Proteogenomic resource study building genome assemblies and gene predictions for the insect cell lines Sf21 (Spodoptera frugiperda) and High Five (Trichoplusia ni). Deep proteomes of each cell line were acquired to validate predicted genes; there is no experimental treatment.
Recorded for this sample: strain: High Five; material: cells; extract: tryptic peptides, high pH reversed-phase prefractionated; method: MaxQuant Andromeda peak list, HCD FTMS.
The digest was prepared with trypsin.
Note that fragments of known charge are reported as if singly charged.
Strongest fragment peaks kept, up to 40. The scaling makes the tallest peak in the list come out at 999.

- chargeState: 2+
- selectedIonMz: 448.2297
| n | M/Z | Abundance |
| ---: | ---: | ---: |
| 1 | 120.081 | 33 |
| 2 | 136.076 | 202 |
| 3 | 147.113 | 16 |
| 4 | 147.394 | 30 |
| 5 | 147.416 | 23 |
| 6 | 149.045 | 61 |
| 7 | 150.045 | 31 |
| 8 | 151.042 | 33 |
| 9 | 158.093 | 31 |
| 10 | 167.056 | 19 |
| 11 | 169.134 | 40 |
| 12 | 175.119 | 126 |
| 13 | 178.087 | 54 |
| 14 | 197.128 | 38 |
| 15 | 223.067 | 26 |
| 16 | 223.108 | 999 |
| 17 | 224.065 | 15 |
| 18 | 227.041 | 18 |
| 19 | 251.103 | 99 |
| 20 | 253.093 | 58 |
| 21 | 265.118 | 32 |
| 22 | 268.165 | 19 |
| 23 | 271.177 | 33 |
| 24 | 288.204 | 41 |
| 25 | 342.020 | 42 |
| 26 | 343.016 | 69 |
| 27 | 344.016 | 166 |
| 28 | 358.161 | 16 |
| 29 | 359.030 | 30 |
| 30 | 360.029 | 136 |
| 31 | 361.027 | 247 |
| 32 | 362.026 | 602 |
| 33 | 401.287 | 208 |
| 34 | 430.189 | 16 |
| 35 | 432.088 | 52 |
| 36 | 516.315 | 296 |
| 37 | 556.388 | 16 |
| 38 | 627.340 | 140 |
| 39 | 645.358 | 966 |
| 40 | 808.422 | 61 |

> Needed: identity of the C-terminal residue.
R (arginine).

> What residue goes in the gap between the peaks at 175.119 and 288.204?
The observed gap, 113.085, agrees with the residue mass of leucine or isoleucine (L/I), 113.084.

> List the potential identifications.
{"SYEDLLR": "firm"}

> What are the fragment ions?
Imm-Y	136.076
y1-NH3	158.093
y1	175.119
a2	223.108
b2	251.103
y2-NH3	271.177
y2	288.204
internal EDL	358.161
y3	401.287
y4	516.315
y5	645.358
y6	808.422

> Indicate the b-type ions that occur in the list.
b2.